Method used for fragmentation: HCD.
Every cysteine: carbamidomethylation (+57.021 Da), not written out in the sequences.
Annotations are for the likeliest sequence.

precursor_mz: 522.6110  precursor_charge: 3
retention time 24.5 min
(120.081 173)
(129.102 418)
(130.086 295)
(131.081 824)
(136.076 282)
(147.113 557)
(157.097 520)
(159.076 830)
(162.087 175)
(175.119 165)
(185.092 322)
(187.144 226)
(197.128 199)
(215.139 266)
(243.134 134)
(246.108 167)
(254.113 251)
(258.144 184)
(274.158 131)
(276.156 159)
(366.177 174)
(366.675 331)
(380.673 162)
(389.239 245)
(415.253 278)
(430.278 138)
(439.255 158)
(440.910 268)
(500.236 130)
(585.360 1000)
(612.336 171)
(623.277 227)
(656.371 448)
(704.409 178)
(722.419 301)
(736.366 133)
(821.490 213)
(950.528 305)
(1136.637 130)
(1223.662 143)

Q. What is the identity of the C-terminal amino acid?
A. K = lysine.

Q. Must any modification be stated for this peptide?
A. No, nothing to report.

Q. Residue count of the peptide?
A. A total of 15 residues.

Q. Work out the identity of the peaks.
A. y1 +K (147.113); y2 +E (276.156); y3 +L (389.239); y5 +PV (585.360); y6 +H (722.419); y7 +V (821.490); y8 +E (950.528); y10 +SV (1136.637); y11 +S (1223.662); y11^2+ (612.336); y12^3+ +P (440.910); b2 +SA (159.076); b3 +S (246.108); y1-18 (129.102); y1-17 (130.086); y2-18 (258.144); y6-18 (704.409); a2 (131.081); internal-SP-28 (157.097); internal-SP (185.092); internal-PV (197.128); internal-LE-28 (215.139); internal-LE (243.134); internal-EVH (366.177); internal-PVLE (439.255); internal-PSSVE (500.236)

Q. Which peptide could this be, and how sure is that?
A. SASPSSVEVHPVLEK - very high